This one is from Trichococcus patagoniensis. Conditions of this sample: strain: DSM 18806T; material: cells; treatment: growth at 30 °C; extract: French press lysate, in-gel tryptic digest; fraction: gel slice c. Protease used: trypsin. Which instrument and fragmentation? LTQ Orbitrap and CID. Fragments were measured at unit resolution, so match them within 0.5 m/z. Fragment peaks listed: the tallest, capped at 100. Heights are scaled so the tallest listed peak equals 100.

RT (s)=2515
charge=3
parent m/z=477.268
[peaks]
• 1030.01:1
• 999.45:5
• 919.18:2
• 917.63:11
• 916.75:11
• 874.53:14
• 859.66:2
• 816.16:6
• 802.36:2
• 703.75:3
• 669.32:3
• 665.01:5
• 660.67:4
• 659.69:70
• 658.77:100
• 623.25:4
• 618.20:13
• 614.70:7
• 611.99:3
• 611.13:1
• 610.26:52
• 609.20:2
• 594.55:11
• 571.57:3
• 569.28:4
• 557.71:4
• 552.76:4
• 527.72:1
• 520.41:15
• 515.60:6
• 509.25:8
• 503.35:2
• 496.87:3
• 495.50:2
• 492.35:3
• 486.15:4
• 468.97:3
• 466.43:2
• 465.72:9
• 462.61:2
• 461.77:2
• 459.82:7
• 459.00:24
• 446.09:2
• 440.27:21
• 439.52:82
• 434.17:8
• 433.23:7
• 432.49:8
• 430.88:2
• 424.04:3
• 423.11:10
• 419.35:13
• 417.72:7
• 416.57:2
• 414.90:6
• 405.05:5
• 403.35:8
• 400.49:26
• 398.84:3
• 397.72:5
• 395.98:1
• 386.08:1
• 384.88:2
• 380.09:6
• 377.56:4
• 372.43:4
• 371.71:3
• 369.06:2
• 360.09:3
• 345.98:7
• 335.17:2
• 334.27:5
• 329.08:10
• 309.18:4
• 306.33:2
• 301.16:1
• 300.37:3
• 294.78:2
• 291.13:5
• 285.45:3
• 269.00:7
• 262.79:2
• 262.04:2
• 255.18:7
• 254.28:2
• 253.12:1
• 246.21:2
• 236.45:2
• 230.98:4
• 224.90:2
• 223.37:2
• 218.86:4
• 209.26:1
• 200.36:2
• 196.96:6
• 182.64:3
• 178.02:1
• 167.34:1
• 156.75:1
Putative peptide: IPDVMFIVDPRK (confident, 98%)
Modifications: none
Theoretical neutral mass: 1428.7799 Da
Cleavages seen: 5 of 11
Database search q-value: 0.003
From protein: Small ribosomal subunit protein uS2 (rpsB, A0A2T5IKB4)
Protein positions: 157-168
Species: Trichococcus patagoniensis
Precursor neutral mass: 1428.782 Da
Fragment matches:
400.49	y3
515.60	y4
610.26	y10 2+
658.77	y11 2+
874.53	y7